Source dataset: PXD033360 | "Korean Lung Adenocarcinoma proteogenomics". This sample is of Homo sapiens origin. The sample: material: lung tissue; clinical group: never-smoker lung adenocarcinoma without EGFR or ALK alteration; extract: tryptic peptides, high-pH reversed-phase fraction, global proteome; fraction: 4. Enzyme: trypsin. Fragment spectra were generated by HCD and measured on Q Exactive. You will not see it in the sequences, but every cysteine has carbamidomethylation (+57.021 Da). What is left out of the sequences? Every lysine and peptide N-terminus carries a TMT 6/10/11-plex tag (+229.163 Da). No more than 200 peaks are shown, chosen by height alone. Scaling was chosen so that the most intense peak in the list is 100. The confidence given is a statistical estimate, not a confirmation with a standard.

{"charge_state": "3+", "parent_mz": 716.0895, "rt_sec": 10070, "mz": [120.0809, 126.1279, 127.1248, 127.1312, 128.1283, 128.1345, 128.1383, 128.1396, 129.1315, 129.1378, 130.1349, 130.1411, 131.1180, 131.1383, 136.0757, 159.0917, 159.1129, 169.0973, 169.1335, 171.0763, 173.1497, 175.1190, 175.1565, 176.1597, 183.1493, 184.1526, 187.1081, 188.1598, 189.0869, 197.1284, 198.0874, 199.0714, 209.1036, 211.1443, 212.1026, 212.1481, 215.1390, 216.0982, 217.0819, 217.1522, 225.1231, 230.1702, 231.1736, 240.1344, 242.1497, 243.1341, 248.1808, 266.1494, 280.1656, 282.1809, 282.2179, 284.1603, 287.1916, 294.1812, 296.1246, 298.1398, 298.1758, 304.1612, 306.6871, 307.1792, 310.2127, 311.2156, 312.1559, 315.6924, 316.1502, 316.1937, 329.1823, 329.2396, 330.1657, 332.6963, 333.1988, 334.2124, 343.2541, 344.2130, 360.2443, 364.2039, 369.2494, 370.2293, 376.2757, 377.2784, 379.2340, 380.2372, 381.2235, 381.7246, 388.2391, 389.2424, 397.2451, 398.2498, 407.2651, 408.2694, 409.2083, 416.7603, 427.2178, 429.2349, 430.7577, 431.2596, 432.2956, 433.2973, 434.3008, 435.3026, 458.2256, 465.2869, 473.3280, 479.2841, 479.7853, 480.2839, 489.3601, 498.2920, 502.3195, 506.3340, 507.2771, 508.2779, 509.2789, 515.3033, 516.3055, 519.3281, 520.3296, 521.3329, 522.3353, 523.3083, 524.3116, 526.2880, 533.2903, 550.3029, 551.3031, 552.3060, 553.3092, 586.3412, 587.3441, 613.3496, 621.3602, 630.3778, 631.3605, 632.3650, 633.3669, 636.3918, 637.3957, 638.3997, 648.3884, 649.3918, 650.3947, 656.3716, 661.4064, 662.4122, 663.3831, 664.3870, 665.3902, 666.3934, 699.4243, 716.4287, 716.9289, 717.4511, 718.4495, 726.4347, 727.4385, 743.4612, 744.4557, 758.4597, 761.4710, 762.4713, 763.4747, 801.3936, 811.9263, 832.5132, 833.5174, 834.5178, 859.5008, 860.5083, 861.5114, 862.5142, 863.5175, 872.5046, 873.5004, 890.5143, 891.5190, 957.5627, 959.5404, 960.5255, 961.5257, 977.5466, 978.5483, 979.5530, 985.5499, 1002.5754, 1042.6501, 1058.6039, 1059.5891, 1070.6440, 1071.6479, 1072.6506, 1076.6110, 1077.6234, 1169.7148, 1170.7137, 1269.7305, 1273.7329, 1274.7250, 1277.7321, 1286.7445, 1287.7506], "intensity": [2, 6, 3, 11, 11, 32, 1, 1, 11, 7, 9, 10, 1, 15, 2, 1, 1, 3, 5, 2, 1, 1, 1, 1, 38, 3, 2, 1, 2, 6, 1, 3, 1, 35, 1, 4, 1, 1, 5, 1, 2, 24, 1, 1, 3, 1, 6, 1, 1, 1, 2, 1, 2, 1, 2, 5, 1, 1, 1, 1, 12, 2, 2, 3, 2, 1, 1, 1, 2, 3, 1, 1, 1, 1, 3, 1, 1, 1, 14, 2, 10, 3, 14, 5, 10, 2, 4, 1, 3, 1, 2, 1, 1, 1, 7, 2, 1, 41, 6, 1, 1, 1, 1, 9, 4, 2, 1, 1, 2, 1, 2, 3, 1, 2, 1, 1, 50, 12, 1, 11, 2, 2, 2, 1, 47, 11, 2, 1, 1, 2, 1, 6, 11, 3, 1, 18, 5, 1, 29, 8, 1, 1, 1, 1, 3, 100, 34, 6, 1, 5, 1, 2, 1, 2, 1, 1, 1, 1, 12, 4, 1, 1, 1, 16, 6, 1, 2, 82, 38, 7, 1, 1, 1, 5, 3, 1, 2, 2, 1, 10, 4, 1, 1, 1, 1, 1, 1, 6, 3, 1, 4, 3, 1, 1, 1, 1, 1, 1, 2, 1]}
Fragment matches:
376.2757: y1
433.2973: y2
217.1522: y2++
520.3296: y3
648.3884: y4
761.4710: y5
890.5143: y6
977.5466: y7
1076.6110: y8
1286.7445: y10
287.1916: b1
388.2391: b2
551.3031: b3
664.3870: b4
860.5083: b6
957.5627: b7
1070.6440: b8
1169.7148: b9
502.3195: y3-H2O
630.3778: y4-H2O
631.3605: y4-NH3
315.6924: y4-H2O++
743.4612: y5-H2O
872.5046: y6-H2O
959.5404: y7-H2O
960.5255: y7-NH3
1058.6039: y8-H2O
1059.5891: y8-NH3
1269.7305: y10-NH3
370.2293: b2-H2O
533.2903: b3-H2O
360.2443: a2
523.3083: a3
636.3918: a4
832.5132: a6
1042.6501: a8
159.1129: internal VS-CO
169.0973: internal VS-H2O
169.1335: internal PV-CO
183.1493: internal IP-CO
187.1081: internal VS
189.0869: internal SE-CO
197.1284: internal PV
198.0874: internal QS-H2O
199.0714: internal SE-H2O
211.1443: internal IP
215.1390: internal EL-CO
216.0982: internal QS
217.0819: internal SE
225.1231: internal EL-H2O
242.1497: internal LQ
243.1341: internal EL
294.1812: internal PVP
298.1398: internal VSE-H2O
310.2127: internal IPV
312.1559: internal SEL-H2O
316.1502: internal VSE
329.1823: internal LQS
330.1657: internal SEL
397.2451: internal PIVS
407.2651: internal IPVP
429.2349: internal IVSE
458.2256: internal SELQ
506.3340: internal PVPIV
526.2880: internal PIVSE
136.0757: immonium Y
230.1702: tag ion
126.1279: reporter
127.1248: reporter
127.1312: reporter
128.1283: reporter
128.1345: reporter
128.1383: reporter
128.1396: reporter
129.1315: reporter
129.1378: reporter
130.1349: reporter
130.1411: reporter
131.1383: reporter
184.1526: internal IP-CO M+1
212.1481: internal IP M+1
231.1736: tag ion M+1
311.2156: internal IPV M+1
316.1937: y4-H2O++ M+1
377.2784: y1 M+1
389.2424: b2 M+1
398.2498: internal PIVS M+1
408.2694: internal IPVP M+1
434.3008: y2 M+1
435.3026: y2 M+2
521.3329: y3 M+1
522.3353: y3 M+2
524.3116: a3 M+1
552.3060: b3 M+1
553.3092: b3 M+2
632.3650: y4-NH3 M+1
633.3669: y4-NH3 M+2
637.3957: a4 M+1
638.3997: a4 M+2
649.3918: y4 M+1
650.3947: y4 M+2
665.3902: b4 M+1
666.3934: b4 M+2
762.4713: y5 M+1
763.4747: y5 M+2
833.5174: a6 M+1
834.5178: a6 M+2
861.5114: b6 M+1
862.5142: b6 M+2
863.5175: b6 M+3
873.5004: y6-H2O M+1
891.5190: y6 M+1
961.5257: y7-NH3 M+1
978.5483: y7 M+1
979.5530: y7 M+2
1071.6479: b8 M+1
1072.6506: b8 M+2
1077.6234: y8 M+1
1170.7137: b9 M+1
1287.7506: y10 M+1
Ranking: {"GTYIPVPIVSELQSGK": "almost certain"}
Modifications: only the fixed ones; Error: +0.7 ppm; Intensity explained: 87%; Bonds covered: 14 of 15; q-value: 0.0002; Protein: Coagulation factor XIII A chain (F13A1, P00488); Species: Homo sapiens; Residues whose order the peaks leave open: P5-V6